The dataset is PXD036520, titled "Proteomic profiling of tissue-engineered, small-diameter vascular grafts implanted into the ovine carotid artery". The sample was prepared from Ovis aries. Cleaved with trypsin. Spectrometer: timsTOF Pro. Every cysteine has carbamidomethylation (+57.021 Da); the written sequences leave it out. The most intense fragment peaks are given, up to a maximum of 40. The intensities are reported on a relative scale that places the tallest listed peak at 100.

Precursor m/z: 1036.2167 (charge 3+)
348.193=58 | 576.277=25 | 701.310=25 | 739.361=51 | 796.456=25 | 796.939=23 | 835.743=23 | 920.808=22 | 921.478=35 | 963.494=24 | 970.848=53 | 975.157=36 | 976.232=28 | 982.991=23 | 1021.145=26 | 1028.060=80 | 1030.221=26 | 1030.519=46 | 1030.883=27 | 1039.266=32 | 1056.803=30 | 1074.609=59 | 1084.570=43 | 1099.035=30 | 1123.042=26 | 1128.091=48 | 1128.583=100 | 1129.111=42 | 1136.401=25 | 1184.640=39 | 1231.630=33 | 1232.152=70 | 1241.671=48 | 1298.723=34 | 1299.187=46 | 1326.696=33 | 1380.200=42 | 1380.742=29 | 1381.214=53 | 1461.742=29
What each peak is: 1084.570 (y20++), 1128.091 (y21++ +S), 1184.640 (y22++ +I), 1380.200 (y25++ +YDL), 1461.742 (y26++ +Y), 348.193 (b3+ +ALY), 739.361 (b6+ +YDL), 982.991 (b17++), 1232.152 (y23-H2O++), 921.478 (b8-H2O+), 1030.221 (precursor-H2O+++), 1030.519 (precursor-NH3+++), 1128.583 (y21++ isotope)
Candidate sequences:
1. ALYYDLISNPDIHGTYKDLLASVTAPQK (60%)